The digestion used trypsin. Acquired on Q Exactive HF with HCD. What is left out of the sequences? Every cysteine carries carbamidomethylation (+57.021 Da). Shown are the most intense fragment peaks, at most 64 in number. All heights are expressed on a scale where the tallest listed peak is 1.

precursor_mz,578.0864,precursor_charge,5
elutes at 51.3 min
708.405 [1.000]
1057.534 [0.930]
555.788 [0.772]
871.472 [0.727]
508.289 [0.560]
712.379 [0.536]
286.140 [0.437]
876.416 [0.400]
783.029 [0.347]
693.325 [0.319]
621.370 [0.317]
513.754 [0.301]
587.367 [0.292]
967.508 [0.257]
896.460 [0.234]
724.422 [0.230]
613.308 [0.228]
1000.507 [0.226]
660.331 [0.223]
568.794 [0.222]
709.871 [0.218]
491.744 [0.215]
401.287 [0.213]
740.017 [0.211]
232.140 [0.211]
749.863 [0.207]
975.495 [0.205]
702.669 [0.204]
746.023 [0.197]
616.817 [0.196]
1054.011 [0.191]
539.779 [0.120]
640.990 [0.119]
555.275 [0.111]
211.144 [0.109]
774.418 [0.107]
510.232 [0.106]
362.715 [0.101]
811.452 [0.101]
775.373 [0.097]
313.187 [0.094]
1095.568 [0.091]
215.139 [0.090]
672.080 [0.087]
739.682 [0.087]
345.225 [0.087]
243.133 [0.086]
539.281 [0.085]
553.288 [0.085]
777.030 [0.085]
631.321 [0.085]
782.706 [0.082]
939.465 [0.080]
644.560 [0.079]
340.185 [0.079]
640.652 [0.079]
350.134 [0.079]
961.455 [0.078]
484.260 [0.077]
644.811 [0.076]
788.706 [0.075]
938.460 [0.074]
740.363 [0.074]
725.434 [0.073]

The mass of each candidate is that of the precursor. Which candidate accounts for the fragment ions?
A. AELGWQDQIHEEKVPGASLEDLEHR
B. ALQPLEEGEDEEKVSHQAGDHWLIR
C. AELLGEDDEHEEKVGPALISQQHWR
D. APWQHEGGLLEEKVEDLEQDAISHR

Answer: B

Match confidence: 99%
Matched peaks: y4 = 587.367 | y8 = 967.508 | y7 = 896.460 | y5 = 724.422 | y11^2 = 660.331 | y12^2 = 709.871 | y3 = 401.287 | y18^3 = 702.669 | y10^2 = 616.817 | y9-NH3^2 = 539.779 | y16^3 isotope = 640.990 | y5^2 = 362.715 | b14-H2O^2 = 775.373 | b3 = 313.187 | y9 = 1095.568 | y9-H2O^2 = 539.281 | internal-PLE = 340.185 | y16^3 = 640.652 | y8^2 = 484.260 | y20^3 = 788.706